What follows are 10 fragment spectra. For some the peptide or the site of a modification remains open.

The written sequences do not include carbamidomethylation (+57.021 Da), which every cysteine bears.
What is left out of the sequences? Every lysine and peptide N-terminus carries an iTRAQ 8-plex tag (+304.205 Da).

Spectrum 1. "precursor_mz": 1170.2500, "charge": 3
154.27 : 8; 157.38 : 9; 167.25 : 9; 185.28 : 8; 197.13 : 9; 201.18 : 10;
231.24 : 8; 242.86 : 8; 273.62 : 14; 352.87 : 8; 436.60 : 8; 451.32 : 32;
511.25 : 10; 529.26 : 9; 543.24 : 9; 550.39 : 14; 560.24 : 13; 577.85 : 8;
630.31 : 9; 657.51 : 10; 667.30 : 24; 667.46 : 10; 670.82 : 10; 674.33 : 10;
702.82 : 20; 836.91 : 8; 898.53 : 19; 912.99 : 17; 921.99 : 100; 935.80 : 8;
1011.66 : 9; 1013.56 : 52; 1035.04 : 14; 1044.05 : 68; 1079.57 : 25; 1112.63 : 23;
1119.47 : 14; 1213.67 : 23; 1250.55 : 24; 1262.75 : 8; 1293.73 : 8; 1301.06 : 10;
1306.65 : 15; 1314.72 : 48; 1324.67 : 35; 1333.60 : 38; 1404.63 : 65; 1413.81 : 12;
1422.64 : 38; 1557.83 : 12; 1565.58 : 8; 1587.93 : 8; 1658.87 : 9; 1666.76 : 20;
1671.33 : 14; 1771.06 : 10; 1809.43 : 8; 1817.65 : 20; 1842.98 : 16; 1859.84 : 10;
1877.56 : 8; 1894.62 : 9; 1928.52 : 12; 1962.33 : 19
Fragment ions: 451.32 [y(1)], 550.39 [y(2)], 898.53 [y(5)], 1013.56 [y(6)], 1112.63 [y(7)], 1213.67 [y(8)], 1314.72 [y(9)], 1557.83 [y(12)], 1842.98 [y(15)], 921.99 [y(15)(2+)], 1044.05 [y(17)(2+)], 1079.57 [y(18)(2+)], 1250.55 [b(9)], 1422.64 [b(11)], 1666.76 [b(13)], 912.99 [y(15)-H2O(2+)], 1035.04 [y(17)-H2O(2+)], 1119.47 [b(8)-H2O], 1333.60 [b(10)-H2O], 1404.63 [b(11)-H2O], 529.26 [internal PSTGSV]
Proposed sequence: ASSGEY(ph)SALTAPFPSTGSVTTVDSNFVK
Confidence in the match: moderate
Other possibilities: AS(ph)SGEYSALTAPFPSTGSVTTVDSNFVK (very weak); ASSGEYS(ph)ALTAPFPSTGSVTTVDSNFVK (very weak)
The site of the modification is ambiguous.

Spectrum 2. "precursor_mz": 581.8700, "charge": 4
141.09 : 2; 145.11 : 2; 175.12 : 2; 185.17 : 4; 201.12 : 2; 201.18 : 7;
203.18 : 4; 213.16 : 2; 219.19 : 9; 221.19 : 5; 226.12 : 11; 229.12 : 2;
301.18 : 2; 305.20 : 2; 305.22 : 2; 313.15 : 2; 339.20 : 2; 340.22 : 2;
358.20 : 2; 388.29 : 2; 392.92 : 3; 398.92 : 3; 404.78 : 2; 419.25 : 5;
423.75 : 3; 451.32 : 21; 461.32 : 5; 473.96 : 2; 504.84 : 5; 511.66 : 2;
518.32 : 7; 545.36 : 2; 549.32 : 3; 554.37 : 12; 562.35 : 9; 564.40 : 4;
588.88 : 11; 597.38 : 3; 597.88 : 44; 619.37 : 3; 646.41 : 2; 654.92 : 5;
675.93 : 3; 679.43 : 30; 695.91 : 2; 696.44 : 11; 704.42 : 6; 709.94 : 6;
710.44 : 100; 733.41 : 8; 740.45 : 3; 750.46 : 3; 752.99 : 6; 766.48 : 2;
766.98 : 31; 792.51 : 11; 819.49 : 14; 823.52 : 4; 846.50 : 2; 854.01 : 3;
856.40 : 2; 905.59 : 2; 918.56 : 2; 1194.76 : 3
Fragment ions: 451.32 [y(1)], 679.43 [y(3)], 340.22 [y(3)(2+)], 792.51 [y(4)], 905.59 [y(5)], 404.78 [b(2)(2+)], 461.32 [b(3)(2+)], 504.84 [b(4)(2+)], 554.37 [b(5)(2+)], 1194.76 [b(6)], 597.88 [b(6)(2+)], 646.41 [b(7)(2+)], 710.44 [b(8)(2+)], 766.98 [b(9)(2+)], 823.52 [b(10)(2+)], 562.35 [y(2)-H2O], 545.36 [b(5)-H2O(2+)], 588.88 [b(6)-H2O(2+)], 185.17 [internal LV-CO], 201.12 [internal LS], 213.16 [internal LV], 226.12 [internal PQ], 229.12 [internal VE], 313.15 [internal SPQ], 339.20 [internal PQI], 305.22 [tag ion]
Proposed sequence: KALSVSPQILVEK
Confidence in the match: very strong

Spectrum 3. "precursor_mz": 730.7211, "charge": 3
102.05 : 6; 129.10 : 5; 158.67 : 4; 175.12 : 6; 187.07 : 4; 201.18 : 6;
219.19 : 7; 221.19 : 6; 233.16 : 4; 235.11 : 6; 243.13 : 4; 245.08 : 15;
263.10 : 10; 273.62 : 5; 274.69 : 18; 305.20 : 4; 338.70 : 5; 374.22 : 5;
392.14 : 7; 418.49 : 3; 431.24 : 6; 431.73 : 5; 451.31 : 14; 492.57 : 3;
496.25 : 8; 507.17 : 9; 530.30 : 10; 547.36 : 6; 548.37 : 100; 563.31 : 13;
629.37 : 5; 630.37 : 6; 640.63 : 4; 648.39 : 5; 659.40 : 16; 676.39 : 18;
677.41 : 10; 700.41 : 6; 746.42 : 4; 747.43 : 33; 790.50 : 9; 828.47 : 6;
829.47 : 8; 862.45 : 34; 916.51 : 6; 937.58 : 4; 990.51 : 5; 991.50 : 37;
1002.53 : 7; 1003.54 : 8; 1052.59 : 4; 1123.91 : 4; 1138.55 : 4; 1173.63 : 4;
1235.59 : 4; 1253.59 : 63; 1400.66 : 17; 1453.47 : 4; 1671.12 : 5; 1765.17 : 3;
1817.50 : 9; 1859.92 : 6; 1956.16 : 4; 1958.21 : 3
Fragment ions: 451.31 [y(1)], 548.37 [y(2)], 274.69 [y(2)(2+)], 677.41 [y(3)], 790.50 [y(4)], 1052.59 [y(6)], 563.31 [b(3)], 676.39 [b(4)], 747.43 [b(5)], 862.45 [b(6)], 991.50 [b(7)], 1138.55 [b(8)], 1253.59 [b(9)], 1400.66 [b(10)], 659.40 [y(3)-H2O], 1235.59 [b(9)-H2O], 648.39 [a(4)], 187.07 [internal AD], 235.11 [internal FD-CO], 243.13 [internal LE], 245.08 [internal DE], 263.10 [internal FD], 392.14 [internal DEF], 507.17 [internal DEFD], 102.05 [E immonium]
Proposed sequence: SGNLADEFDFLEPK
Confidence in the match: very strong

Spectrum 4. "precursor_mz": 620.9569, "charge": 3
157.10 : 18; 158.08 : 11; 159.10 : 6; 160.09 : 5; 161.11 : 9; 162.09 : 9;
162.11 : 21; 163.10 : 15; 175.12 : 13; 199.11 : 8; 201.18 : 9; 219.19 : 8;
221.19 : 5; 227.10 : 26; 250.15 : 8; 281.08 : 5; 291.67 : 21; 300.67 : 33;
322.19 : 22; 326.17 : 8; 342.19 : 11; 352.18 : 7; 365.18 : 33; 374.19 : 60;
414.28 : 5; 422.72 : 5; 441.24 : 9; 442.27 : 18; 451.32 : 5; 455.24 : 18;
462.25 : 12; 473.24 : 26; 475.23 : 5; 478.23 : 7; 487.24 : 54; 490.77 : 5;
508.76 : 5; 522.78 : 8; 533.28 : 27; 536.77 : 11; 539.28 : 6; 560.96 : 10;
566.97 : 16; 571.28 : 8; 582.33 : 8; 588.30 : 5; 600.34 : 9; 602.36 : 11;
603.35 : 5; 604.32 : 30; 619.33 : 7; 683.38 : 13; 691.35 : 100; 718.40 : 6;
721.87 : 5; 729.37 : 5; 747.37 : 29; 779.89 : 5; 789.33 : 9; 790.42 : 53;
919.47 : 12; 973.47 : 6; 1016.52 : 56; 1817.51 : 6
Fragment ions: 175.12 [y(1)], 322.19 [y(2)], 789.33 [y(7)], 442.27 [b(1)], 250.15 [b(2)(2+)], 600.34 [b(3)], 300.67 [b(3)(2+)], 747.37 [b(4)], 374.19 [b(4)(2+)], 422.72 [b(5)(2+)], 973.47 [b(6)], 487.24 [b(6)(2+)], 536.77 [b(7)(2+)], 462.25 [y(4)-H3PO4], 533.28 [y(5)-H3PO4], 604.32 [y(6)-H3PO4], 691.35 [y(7)-H3PO4], 790.42 [y(8)-H3PO4], 919.47 [y(9)-H3PO4], 1016.52 [y(10)-H3PO4], 508.76 [y(10)-H3PO4(2+)], 582.33 [b(3)-H2O], 291.67 [b(3)-H2O(2+)], 683.38 [b(4)-CH4SO], 729.37 [b(4)-H2O], 365.18 [b(4)-H2O(2+)], 478.23 [b(6)-H2O(2+)], 571.28 [b(8)-H2O(2+)], 414.28 [a(1)], 588.30 [p-H3PO4(3+)], 199.11 [internal PE-CO], 227.10 [internal PE], 326.17 [internal PEV]
Proposed sequence: HGTM(ox)PEVSAAAS(ph)FR
Confidence in the match: very strong

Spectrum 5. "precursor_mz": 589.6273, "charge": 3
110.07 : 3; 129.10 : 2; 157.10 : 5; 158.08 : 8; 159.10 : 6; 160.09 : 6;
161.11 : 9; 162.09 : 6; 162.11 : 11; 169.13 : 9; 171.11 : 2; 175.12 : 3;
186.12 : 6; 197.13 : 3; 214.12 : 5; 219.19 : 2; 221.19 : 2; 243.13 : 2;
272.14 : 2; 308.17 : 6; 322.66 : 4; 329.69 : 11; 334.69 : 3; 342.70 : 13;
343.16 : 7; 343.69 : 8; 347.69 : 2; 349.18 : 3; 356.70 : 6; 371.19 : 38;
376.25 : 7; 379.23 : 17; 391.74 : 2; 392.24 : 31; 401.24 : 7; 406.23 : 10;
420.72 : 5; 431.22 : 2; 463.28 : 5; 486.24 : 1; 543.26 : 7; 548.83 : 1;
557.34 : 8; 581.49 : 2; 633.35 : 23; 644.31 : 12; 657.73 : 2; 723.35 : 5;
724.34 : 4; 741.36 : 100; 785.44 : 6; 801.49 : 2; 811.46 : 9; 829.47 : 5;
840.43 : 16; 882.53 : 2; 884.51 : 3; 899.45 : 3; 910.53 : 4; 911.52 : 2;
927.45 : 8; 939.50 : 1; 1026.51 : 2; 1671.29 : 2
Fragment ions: 175.12 [y(1)], 349.18 [y(3)], 486.24 [y(4)], 543.26 [y(5)], 272.14 [y(5)(2+)], 644.31 [y(6)], 322.66 [y(6)(2+)], 741.36 [y(7)], 371.19 [y(7)(2+)], 840.43 [y(8)], 420.72 [y(8)(2+)], 939.50 [y(9)], 376.25 [b(1)], 463.28 [b(2)], 927.45 [b(6)], 1026.51 [b(7)], 723.35 [y(7)-H2O], 724.34 [y(7)-NH3], 633.35 [b(4)-H3PO4], 829.47 [b(6)-H3PO4], 899.45 [a(6)], 169.13 [internal PV-CO], 197.13 [internal PV], 110.07 [H immonium]
Proposed sequence: ASTS(ph)PVVPTGHSSR
Confidence in the match: moderate
Other possibilities: AST(ph)SPVVPTGHSSR (very weak)
The site of the modification is ambiguous.

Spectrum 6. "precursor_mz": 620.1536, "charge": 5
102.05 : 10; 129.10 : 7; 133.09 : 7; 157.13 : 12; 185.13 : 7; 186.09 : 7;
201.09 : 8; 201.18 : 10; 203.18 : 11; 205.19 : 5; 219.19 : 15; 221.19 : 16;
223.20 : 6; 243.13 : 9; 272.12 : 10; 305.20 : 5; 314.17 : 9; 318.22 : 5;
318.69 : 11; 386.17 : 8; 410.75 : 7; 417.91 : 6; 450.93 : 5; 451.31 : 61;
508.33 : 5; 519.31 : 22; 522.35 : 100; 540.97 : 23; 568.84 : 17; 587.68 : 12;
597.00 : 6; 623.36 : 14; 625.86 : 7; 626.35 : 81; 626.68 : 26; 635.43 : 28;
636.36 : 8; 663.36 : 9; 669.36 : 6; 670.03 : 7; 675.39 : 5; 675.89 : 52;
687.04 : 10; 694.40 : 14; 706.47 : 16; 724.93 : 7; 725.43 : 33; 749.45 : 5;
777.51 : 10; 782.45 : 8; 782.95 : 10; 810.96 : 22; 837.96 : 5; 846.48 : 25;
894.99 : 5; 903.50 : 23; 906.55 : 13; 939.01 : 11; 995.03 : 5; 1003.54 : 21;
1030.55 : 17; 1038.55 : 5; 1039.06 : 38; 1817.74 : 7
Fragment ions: 451.31 [y(1)], 522.35 [y(2)], 635.43 [y(3)], 318.22 [y(3)(2+)], 706.47 [y(4)], 777.51 [y(5)], 906.55 [y(6)], 519.31 [b(4)(2+)], 568.84 [b(5)(2+)], 626.35 [b(6)(2+)], 675.89 [b(7)(2+)], 725.43 [b(8)(2+)], 782.45 [b(9)(2+)], 810.96 [b(10)(2+)], 846.48 [b(11)(2+)], 903.50 [b(12)(2+)], 939.01 [b(13)(2+)], 1003.54 [b(14)(2+)], 1039.06 [b(15)(2+)], 837.96 [b(11)-NH3(2+)], 894.99 [b(12)-NH3(2+)], 995.03 [b(14)-NH3(2+)], 1030.55 [b(15)-NH3(2+)], 157.13 [internal AI-CO], 185.13 [internal AI], 186.09 [internal AN], 201.09 [internal AE], 243.13 [internal IE], 272.12 [internal AEA], 314.17 [internal VDV], 386.17 [internal ANAE], 102.05 [E immonium], 782.95 [b(9)(2+) isotope]
Proposed sequence: NGEKVDVVNGANAEAIEAAIAK via the M+1 peak
Confidence in the match: very strong

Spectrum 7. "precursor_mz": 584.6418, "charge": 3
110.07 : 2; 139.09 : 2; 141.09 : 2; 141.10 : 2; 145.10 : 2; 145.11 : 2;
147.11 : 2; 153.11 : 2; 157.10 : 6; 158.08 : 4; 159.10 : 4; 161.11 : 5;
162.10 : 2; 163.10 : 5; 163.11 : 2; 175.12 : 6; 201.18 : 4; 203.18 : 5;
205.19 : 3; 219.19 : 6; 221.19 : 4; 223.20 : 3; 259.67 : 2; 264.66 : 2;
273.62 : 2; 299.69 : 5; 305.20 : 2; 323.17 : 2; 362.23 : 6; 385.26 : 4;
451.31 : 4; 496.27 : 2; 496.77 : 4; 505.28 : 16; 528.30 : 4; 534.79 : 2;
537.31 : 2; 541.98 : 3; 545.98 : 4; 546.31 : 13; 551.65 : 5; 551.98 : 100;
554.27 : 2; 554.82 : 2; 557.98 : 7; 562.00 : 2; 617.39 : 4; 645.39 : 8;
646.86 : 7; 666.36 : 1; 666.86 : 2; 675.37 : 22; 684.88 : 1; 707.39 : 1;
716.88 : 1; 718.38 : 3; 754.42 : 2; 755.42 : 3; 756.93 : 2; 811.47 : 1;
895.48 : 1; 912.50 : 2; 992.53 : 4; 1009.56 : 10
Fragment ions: 175.12 [y(1)], 385.26 [y(3)], 299.69 [y(5)(2+)], 554.27 [y(10)(2+)], 546.31 [b(3)], 645.39 [b(4)], 1009.56 [y(10)-H3PO4], 505.28 [y(10)-H3PO4(2+)], 554.82 [y(11)-H3PO4(2+)], 646.86 [y(13)-H3PO4(2+)], 528.30 [b(3)-H2O], 811.47 [b(6)-H2O], 912.50 [b(7)-H2O], 617.39 [a(4)], 551.98 [p-H3PO4(3+)]
Proposed sequence: GPSVPSTGS(ph)GRPLR
Confidence in the match: weak
Other possibilities: GPSVPS(ph)TGSGRPLR (very weak); GPSVPST(ph)GSGRPLR (very weak)
The site of the modification is ambiguous.

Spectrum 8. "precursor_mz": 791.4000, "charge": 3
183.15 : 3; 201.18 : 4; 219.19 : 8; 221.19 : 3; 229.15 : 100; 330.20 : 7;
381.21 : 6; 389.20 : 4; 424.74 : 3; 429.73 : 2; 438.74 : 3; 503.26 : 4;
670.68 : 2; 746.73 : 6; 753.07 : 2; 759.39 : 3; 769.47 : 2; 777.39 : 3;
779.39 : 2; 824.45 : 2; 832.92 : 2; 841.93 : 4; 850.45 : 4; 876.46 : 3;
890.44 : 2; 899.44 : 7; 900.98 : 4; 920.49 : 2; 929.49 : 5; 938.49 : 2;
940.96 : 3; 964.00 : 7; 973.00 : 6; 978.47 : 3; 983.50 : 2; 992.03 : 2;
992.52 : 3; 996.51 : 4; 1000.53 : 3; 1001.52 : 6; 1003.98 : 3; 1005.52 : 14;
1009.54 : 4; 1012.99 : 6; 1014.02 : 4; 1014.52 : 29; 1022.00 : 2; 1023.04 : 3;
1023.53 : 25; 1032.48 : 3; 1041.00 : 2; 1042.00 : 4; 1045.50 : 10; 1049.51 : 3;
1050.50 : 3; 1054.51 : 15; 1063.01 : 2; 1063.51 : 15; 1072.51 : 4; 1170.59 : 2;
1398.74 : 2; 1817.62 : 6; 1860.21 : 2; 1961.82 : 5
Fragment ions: 229.15 [y(2)], 330.20 [y(3)], 1398.74 [y(10)], 841.93 [b(10)(2+)], 899.44 [b(11)(2+)], 978.47 [b(13)(2+)], 1022.00 [b(14)(2+)], 1072.51 [b(15)(2+)], 777.39 [b(6)-H3PO4], 876.46 [b(7)-H3PO4], 1005.52 [b(8)-H3PO4], 832.92 [b(10)-H2O(2+)], 850.45 [b(11)-H3PO4(2+)], 890.44 [b(11)-H2O(2+)], 900.98 [b(12)-H3PO4(2+)], 940.96 [b(12)-H2O(2+)], 929.49 [b(13)-H3PO4(2+)], 973.00 [b(14)-H3PO4(2+)], 1012.99 [b(14)-H2O(2+)], 1023.53 [b(15)-H3PO4(2+)], 1063.51 [b(15)-H2O(2+)], 824.45 [internal EFKD]
Proposed sequence: SASGS(ph)TVEFKDTGSTPI
Confidence in the match: weak
Other possibilities: SASGST(ph)VEFKDTGSTPI (very weak); SAS(ph)GSTVEFKDTGSTPI (very weak); S(ph)ASGSTVEFKDTGSTPI (very weak)
The site of the modification is ambiguous.

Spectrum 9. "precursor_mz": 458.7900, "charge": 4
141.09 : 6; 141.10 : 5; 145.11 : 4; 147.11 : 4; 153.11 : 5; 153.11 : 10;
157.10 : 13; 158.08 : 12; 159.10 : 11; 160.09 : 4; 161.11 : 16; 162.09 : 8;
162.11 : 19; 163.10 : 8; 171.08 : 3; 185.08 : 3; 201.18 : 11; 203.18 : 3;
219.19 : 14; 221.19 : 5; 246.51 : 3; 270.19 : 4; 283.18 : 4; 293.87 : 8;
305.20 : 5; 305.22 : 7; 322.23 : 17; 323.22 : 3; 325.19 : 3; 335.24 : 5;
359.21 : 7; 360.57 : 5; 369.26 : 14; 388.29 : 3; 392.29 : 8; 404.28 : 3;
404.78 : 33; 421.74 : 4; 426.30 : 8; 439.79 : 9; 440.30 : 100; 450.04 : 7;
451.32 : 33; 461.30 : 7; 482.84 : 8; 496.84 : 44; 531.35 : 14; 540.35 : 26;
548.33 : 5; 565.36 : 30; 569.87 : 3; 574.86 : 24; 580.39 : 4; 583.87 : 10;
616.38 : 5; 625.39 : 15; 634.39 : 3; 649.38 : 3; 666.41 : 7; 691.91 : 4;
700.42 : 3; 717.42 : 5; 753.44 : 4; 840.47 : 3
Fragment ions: 451.32 [y(1)], 565.36 [y(2)], 283.18 [y(2)(2+)], 666.41 [y(3)], 753.44 [y(4)], 840.47 [y(5)], 369.26 [b(1)(2+)], 404.78 [b(2)(2+)], 440.30 [b(3)(2+)], 496.84 [b(4)(2+)], 540.35 [b(5)(2+)], 583.87 [b(6)(2+)], 634.39 [b(7)(2+)], 649.38 [y(3)-NH3], 325.19 [y(3)-NH3(2+)], 531.35 [b(5)-H2O(2+)], 574.86 [b(6)-H2O(2+)], 625.39 [b(7)-H2O(2+)], 305.22 [tag ion]
Proposed sequence: KAAISSTNK
Confidence in the match: very strong

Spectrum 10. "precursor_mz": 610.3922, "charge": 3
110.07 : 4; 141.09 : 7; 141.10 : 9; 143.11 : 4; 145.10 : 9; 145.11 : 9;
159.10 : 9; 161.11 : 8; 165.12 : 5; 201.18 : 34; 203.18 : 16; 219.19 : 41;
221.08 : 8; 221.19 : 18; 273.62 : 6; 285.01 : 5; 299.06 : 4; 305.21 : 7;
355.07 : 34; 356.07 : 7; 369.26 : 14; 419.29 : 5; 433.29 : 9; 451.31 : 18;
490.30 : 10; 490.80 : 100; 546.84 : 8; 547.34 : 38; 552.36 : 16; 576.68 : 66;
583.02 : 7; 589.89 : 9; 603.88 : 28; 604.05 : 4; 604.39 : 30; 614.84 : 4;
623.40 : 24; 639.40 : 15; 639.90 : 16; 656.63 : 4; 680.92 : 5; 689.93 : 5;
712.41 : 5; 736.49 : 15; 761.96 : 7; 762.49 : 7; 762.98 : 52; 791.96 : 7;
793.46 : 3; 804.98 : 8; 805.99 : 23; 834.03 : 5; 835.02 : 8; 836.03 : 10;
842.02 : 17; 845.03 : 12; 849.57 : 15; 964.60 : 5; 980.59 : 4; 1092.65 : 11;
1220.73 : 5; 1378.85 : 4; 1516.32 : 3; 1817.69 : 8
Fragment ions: 451.31 [y(1)], 552.36 [y(2)], 623.40 [y(3)], 736.49 [y(4)], 849.57 [y(5)], 964.60 [y(6)], 1092.65 [y(8)], 369.26 [b(1)(2+)], 433.29 [b(3)(2+)], 980.59 [b(4)], 490.80 [b(4)(2+)], 547.34 [b(5)(2+)], 603.88 [b(6)(2+)], 639.40 [b(7)(2+)], 1378.85 [b(8)], 689.93 [b(8)(2+)], 680.92 [b(8)-H2O(2+)], 604.39 [p-H2O(3+)], 305.21 [tag ion], 639.90 [b(7)(2+) isotope]
Proposed sequence: KGADLLATK
Confidence in the match: very strong

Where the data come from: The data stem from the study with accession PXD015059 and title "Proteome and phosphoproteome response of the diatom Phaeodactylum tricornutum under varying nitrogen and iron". Sample species: Phaeodactylum tricornutum. Instrument = LTQ Orbitrap Velos.